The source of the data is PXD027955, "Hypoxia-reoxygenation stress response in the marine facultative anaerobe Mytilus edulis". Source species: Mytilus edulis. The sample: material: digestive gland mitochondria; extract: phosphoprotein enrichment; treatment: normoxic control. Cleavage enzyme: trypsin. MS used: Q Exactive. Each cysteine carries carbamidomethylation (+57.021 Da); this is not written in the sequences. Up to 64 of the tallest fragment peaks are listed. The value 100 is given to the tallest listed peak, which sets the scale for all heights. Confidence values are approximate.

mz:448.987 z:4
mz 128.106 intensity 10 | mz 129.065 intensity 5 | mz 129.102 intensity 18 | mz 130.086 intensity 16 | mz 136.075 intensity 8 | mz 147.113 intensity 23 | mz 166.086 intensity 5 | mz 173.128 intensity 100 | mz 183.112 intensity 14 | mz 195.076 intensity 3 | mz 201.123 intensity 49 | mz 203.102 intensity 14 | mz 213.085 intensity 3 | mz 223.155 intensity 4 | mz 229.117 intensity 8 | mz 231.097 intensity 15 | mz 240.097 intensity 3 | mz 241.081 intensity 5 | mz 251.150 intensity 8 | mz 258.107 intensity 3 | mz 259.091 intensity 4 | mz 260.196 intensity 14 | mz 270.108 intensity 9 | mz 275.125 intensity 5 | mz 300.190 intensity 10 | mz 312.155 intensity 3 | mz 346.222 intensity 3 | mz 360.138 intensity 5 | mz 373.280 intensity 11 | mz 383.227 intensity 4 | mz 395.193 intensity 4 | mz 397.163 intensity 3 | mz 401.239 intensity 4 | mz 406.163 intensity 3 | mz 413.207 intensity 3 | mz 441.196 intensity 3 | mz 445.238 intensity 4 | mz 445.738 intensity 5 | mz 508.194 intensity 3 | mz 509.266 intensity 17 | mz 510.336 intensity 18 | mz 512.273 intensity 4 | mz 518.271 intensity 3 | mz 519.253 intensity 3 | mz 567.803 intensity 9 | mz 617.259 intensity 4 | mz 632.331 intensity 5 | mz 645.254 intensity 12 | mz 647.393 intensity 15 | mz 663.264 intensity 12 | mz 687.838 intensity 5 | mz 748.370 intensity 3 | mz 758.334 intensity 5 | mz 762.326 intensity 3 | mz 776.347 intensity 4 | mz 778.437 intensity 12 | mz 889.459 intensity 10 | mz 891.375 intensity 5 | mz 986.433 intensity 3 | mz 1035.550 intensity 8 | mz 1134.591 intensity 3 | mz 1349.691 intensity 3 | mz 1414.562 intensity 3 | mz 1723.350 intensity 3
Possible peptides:
1) SLVTEEVEQMHHILK, 99%
Molecular formula: C78H129N21O25S
Backbone bonds with an ion: 12 of 14
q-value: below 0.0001
Neutral mass: 1791.919 Da
Residues the ladder does not order: S1-L2, E8-Q9
Annotation:
ion	m/z
y1	147.11
y2	260.20
y3	373.28
y4	510.34
y5	647.39
y6	778.44
y8	1035.55
y8^2+	518.27
y9	1134.59
y9^2+	567.80
y10^2+	632.33
b2	201.12
b3	300.19
b4	401.24
y1-H2O	129.10
y1-NH3	130.09
y7-NH3	889.46
y7-NH3^2+	445.24
y8-H2O^2+	509.27
y11-H2O^2+	687.84
b2-H2O	183.11
b4-H2O	383.23
b5-H2O	512.27
a2	173.13
internal-TE-CO	203.10
internal-TE-H2O	213.09
internal-HI-CO	223.16
internal-EV	229.12
internal-TE	231.10
internal-EQ-H2O	240.10
internal-EE-H2O	241.08
internal-HI	251.15
internal-EQ	258.11
internal-EE	259.09
internal-HH	275.13
internal-TEE	360.14
internal-QMH	397.16
internal-MHH	406.16
y7-NH3^2+ isotope	445.74